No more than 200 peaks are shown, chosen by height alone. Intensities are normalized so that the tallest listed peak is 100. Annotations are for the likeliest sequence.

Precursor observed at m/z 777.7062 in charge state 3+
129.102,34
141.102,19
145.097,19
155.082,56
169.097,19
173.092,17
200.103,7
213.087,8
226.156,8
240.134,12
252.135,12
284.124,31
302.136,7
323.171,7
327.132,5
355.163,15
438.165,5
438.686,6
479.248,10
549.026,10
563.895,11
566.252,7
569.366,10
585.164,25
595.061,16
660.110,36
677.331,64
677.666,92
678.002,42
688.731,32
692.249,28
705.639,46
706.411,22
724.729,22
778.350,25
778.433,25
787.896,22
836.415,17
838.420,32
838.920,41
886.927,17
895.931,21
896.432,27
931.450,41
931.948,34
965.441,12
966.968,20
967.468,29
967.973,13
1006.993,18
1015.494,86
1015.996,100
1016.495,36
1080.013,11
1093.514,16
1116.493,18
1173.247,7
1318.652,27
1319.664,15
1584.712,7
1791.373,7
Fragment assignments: 129.102 = y1-H2O | 141.102 = internal PA-CO | 145.097 = a2 | 155.082 = b2-H2O | 169.097 = internal PA | 173.092 = b2 | 200.103 = internal AQ | 226.156 = internal PK | 240.134 = internal PAA | 284.124 = b3-H2O | 302.136 = b3 | 355.163 = internal PAAD | 479.248 = y5 | 677.331 = y22^3 | 677.666 = y22^3 iso1 | 678.002 = y22^3 iso2 | 787.896 = y17^2 | 836.415 = y9 | 838.420 = y18^2 | 838.920 = y18^2 iso1 | 886.927 = y19-H2O^2 | 895.931 = y19^2 | 896.432 = y19^2 iso1 | 931.450 = y20^2 | 931.948 = y20^2 iso1 | 966.968 = y21^2 | 967.468 = y21^2 iso1 | 967.973 = y21^2 iso2 | 1006.993 = y22-NH3^2 | 1015.494 = y22^2 | 1015.996 = y22^2 iso1 | 1016.495 = y22^2 iso2 | 1080.013 = y23^2 | 1093.514 = y12 | 1318.652 = y14 | 1319.664 = y14 iso1
Peptide matches:
#1 ATEPAADTGAQPKGAEGN[Deamidated]GKSSASK: fairly high
Elemental formula: C94H155N29O40 | Explained intensity: 72% | Backbone bonds with an ion: 11 of 24 | Species: Homo sapiens | Observed mass: 2330.097 Da | Order not fixed by the main ion series: A1-T2, G9-Q11, P12-K13, G14-E16, G17-K20, S21-K25

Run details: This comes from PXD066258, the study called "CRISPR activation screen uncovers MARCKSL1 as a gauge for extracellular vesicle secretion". The analysed material came from Homo sapiens. Digestion was done with trypsin. Note that fragmentation was by HCD.